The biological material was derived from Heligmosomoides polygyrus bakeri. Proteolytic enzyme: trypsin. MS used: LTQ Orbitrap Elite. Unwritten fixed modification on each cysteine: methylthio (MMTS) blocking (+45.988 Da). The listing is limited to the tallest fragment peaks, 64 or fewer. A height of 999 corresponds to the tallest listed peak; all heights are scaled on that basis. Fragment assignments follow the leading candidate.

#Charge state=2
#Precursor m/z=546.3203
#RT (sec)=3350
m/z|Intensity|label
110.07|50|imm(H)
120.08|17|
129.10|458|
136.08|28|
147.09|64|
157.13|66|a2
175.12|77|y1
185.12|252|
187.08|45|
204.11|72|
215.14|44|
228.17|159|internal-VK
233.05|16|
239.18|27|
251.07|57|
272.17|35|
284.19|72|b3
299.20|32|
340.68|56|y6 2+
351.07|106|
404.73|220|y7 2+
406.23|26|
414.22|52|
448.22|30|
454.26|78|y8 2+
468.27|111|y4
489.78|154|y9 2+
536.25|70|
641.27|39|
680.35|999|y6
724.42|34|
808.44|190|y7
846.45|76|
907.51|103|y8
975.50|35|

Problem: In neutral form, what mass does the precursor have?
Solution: Evaluating 2 × (m/z − 1.00728) gives 1090.626 Da.

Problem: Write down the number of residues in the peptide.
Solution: The peptide has 10 residues.

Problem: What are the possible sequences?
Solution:
1. IAVKPDGVHR	0.99

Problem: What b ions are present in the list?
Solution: b3.

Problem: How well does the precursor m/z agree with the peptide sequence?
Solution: The deviation from the calculated m/z of 546.3196 is +1.2 ppm.

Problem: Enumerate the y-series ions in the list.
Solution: y1, y4, y6, y7, y8 and y9.

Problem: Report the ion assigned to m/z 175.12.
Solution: m/z 175.12 is identified as y1, representing the last residue (R), charge 1+.